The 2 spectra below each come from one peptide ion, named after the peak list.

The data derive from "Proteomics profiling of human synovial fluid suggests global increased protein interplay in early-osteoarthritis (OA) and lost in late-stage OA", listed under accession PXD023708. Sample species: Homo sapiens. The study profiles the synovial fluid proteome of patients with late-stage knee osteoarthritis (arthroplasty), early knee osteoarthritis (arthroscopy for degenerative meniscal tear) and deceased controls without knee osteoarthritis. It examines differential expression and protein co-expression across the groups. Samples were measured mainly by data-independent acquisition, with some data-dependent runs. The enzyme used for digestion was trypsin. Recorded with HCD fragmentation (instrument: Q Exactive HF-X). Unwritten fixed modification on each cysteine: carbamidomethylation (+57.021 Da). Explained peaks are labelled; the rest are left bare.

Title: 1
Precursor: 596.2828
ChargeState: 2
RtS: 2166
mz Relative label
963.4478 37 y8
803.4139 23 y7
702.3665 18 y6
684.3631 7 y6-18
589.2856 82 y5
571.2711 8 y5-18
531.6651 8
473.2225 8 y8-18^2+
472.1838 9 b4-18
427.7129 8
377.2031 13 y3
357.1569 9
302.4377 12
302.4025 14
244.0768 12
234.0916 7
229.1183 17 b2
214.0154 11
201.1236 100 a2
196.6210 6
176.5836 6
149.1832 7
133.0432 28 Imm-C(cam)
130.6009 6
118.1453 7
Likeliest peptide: DICTLPDTEK - secure, 99%
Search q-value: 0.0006; Protein match: Albumin (ALB, P02769); Observed mass: 1190.551 Da

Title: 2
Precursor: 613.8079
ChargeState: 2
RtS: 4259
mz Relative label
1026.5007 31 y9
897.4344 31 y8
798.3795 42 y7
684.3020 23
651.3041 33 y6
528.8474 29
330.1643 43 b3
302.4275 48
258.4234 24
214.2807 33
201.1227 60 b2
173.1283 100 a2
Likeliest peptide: SIEVFGQFN(deam)GK - probable, 85%
Protein match: Complement component C9 (C9, P02748); Observed mass: 1225.601 Da